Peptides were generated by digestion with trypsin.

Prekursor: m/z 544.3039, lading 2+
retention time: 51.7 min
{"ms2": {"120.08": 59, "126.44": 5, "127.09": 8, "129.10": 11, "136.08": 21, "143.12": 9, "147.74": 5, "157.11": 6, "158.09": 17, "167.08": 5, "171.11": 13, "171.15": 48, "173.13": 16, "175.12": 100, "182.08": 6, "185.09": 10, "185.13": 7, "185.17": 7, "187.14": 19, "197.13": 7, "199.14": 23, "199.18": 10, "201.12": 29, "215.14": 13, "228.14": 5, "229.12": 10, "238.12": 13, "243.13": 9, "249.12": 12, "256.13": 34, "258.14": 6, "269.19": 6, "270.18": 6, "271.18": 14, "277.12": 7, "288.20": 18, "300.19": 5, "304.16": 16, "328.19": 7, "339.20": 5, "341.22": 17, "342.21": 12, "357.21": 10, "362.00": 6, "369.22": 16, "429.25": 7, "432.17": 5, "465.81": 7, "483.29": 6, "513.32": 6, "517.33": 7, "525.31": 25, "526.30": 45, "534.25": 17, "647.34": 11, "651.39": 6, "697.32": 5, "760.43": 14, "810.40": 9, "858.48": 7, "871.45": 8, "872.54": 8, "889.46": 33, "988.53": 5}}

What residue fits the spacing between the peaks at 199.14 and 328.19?
The peaks are 129.05 apart, matching glutamate (E) with residue mass 129.04.

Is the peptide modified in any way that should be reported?
No.

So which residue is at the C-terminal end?
R, arginine.

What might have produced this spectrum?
{"VVELLTEER": "99%"}

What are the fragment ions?
157.11: y1-H2O | 158.09: y1-NH3 | 171.15: a2 | 175.12: y1 | 199.14: b2 | 300.19: a3 | 304.16: y2 | 328.19: b3 | 534.25: y4 | 647.34: y5 | 760.43: y6 | 871.45: y7-H2O | 889.46: y7 | 988.53: y8

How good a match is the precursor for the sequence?
The deviation from the calculated m/z of 544.3033 is +1.1 ppm.

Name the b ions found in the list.
b2 and b3.